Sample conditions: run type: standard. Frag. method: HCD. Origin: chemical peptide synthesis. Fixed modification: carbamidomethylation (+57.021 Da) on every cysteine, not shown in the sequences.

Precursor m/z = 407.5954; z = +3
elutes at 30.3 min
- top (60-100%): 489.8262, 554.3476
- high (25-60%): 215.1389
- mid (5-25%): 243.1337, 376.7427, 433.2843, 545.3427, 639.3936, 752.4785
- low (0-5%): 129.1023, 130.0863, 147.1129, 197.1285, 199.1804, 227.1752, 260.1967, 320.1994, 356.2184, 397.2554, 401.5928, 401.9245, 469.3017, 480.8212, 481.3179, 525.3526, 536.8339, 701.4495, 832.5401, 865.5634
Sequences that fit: {"LELLINKHIK": "confident, 99%"}
Calculated monoisotopic mass: 1219.7652 Da | Bond coverage: 9 of 9 | Neutral mass: 1219.764 Da | Residues whose order the peaks leave open: none
Identified fragments:
y8^2: 489.83
y9^2: 554.35
a2: 215.14
b2: 243.13
y9-H2O^2: 545.34
y7^2: 433.28
y6: 752.48
y6^2: 376.74
y5: 639.39
p-NH3^3: 401.92
y8-NH3^2: 481.32
int. LL-CO: 199.18
p-H2O^3: 401.59
b3: 356.22
int. LL: 227.18
y1: 147.11
y3: 397.26
y1-H2O: 129.10
y2: 260.20
y7: 865.56
b4: 469.30
y4: 525.35
y1-NH3: 130.09
y5^2: 320.20